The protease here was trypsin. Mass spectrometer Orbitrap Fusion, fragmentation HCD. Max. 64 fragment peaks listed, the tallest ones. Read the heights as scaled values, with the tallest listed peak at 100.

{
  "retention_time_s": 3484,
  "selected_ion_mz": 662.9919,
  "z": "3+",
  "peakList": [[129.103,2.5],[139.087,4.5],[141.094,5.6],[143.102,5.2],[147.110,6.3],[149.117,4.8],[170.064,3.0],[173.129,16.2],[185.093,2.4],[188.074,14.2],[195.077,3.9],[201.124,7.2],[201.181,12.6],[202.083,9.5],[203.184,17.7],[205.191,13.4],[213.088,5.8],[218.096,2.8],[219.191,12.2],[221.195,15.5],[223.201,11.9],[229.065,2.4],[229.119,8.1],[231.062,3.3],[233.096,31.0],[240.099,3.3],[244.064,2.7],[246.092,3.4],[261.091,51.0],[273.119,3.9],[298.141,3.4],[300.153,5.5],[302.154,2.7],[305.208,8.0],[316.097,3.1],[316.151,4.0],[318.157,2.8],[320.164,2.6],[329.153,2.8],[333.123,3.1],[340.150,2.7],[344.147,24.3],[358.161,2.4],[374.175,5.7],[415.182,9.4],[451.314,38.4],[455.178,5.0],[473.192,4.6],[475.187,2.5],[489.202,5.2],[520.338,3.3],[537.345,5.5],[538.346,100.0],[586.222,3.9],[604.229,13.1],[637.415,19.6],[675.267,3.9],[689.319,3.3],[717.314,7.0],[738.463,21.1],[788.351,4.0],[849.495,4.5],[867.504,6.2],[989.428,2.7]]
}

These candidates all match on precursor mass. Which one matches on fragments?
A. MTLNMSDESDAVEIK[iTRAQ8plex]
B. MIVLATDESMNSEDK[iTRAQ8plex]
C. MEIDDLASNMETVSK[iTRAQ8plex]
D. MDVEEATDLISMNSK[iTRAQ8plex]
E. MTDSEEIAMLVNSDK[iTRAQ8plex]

C; MEIDDLASNMETVSK[iTRAQ8plex]. Ion matches (b and y): 2 for A, 1 for B, 12 for C, 5 for D and 2 for E.

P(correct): 0.99
Identified fragments:
173.129 internal TV-CO
201.124 internal TV
202.083 internal SN
218.096 internal NM-CO
229.119 internal ID
231.062 internal DD
233.096 a2
246.092 internal NM
261.091 b2
273.119 internal ASN
300.153 internal DLA
333.123 internal SNM
340.150 internal EID-H2O
344.147 internal IDD
358.161 internal EID
374.175 b3
415.182 internal DDLA
451.314 y1
473.192 internal EIDD
489.202 b4
520.338 y2-H2O
538.346 y2
586.222 b5-H2O
604.229 b5
637.415 y3
689.319 a6
717.314 b6
738.463 y4
788.351 b7
849.495 y5-H2O
867.504 y5
989.428 b9